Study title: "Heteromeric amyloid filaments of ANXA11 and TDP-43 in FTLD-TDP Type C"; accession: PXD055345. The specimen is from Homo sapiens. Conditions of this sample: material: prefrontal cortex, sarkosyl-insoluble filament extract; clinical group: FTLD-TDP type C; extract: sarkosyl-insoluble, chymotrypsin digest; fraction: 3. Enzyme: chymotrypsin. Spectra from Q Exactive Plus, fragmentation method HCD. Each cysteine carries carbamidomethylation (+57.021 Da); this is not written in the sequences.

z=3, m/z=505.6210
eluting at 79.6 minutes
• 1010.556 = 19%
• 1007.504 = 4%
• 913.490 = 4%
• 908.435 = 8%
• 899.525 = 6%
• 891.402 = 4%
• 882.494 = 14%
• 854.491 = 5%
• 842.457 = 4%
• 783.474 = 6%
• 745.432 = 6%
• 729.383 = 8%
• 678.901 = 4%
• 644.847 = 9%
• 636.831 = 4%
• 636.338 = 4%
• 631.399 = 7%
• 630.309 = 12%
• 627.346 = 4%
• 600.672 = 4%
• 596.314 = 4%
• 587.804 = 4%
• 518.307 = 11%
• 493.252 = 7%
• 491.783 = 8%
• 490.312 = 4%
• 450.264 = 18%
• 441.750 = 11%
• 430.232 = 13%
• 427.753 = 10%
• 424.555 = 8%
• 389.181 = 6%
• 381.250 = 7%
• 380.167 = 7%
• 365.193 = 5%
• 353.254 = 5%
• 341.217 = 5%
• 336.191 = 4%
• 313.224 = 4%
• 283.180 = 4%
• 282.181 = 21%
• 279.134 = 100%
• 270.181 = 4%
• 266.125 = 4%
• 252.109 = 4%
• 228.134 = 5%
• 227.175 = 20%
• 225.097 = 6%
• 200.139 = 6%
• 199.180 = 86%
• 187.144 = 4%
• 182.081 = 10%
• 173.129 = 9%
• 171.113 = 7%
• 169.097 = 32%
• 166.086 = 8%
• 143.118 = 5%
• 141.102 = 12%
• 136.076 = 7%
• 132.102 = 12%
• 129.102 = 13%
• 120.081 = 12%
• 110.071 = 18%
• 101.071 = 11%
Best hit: LLPAIVHINHQPY
Certainty: secure, 99%
Modified residues: none
Molecular formula: C72H111N19O17
Calculated mass: 1513.8405 Da
Explained intensity: 52%
Cleavages seen: 6 of 12
Protein match: Probable ATP-dependent RNA helicase DDX17 (DDX17, Q92841)
Residues: 226-238
Precursor neutral mass: 1513.841 Da
Residues whose order the peaks leave open: A4-I5, H7-Q11
Peak identities: 182.08 (y1+), 279.13 (y2+), 908.44 (y7+), 1007.50 (y8+), 596.31 (y10++), 644.85 (y11++), 430.23 (y11+++), 227.18 (b2+), 389.18 (y3-H2O+), 891.40 (y7-NH3+), 587.80 (y10-NH3++), 199.18 (a2+), 282.18 (int. LPA), 365.19 (int. HIN), 380.17 (int. NHQ), 381.25 (int. PAIV), 493.25 (int. INHQ), 518.31 (int. PAIVH), 101.07 (Imm-Q), 110.07 (Imm-H), 136.08 (Imm-Y)